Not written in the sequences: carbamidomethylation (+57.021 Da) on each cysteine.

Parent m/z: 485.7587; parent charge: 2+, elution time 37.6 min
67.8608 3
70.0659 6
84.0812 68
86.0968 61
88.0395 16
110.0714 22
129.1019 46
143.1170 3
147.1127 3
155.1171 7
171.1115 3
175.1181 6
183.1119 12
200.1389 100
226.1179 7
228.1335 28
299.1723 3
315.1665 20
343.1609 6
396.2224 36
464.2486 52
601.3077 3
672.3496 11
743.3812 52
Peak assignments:
- 147.1127: y1
- 464.2486: y4
- 601.3077: y5
- 672.3496: y6
- 743.3812: y7
- 228.1335: b2
- 299.1723: b3
- 129.1019: y1-H2O
- 200.1389: a2
- 70.0659: P immonium
- 84.0812: K-NH3 immonium
- 86.0968: L/I immonium
- 110.0714: H immonium
Likeliest peptide: NLAAHPGYK - near certain, 99%
Monoisotopic mass: 969.5032 Da
Error: -0.4 ppm
Explained intensity: 79%
Backbone bonds with an ion: 5 of 8
Precursor neutral mass: 969.503 Da

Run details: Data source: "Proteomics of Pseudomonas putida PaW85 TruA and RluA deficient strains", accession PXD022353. Organism: Pseudomonas putida KT2440. The sample: strain: PaW85 (KT2440 isogenic); material: whole cells; genotype: wild type; medium: M9 glucose + casamino acids; time: mid-log phase. Proteins were proteolysed with trypsin. Acquisition was done on LTQ Orbitrap XL.